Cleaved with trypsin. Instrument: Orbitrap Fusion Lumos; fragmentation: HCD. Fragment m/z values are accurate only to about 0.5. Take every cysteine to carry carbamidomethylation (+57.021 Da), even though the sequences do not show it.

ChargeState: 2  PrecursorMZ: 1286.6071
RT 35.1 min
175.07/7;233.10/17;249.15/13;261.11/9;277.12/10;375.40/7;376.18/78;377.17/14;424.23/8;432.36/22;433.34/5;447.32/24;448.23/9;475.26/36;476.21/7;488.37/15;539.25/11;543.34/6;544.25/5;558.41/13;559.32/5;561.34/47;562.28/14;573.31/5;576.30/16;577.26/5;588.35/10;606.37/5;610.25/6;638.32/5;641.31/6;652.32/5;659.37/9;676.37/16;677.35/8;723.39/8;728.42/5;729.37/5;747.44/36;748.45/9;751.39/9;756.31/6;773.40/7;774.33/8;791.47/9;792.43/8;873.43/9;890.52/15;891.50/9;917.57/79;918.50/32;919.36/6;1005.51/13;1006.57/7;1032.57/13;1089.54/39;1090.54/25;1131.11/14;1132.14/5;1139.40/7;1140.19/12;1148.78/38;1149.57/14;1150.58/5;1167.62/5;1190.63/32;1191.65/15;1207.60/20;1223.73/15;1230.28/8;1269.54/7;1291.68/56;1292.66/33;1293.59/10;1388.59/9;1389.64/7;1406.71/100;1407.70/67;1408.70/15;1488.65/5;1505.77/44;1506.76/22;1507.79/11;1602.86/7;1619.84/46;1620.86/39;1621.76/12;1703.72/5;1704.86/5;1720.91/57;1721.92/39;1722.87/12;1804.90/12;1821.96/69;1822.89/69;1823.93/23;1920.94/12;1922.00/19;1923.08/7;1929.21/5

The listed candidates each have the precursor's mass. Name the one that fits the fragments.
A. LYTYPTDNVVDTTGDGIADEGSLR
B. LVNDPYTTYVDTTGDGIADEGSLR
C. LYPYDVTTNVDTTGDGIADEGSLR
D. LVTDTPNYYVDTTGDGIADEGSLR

Answer: C
b and y ion matches: 17 for A, 15 for B, 22 for C and 14 for D.

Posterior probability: 99%
Annotated peaks:
y14: 1406.71
y9: 917.57
y18 13C: 1822.89
y18: 1821.96
y14 13C: 1407.70
y17: 1720.91
y13: 1291.68
y5: 561.34
y16: 1619.84
y15: 1505.77
y17 13C: 1721.92
y16 13C: 1620.86
y11: 1089.54
y22++: 1148.78
y7: 747.44
y13 13C: 1292.66
y12: 1190.63
y9 13C: 918.50
y11 13C: 1090.54
y4: 432.36
y15 13C: 1506.76
y6: 676.37
y12 13C: 1191.65
y5 13C: 562.28
y10: 1032.57
a2: 249.15
y19: 1920.94
y18-NH3: 1804.90
b2: 277.12
b6: 751.39
y7 13C: 748.45
y6-NH3: 659.37
y23++: 1230.28
y6 13C: 677.35
a6: 723.39
y16-NH3: 1602.86
y3: 375.40
y1: 175.07
y5-H2O: 543.34
y7-H2O: 729.37
b5: 652.32
y4 13C: 433.34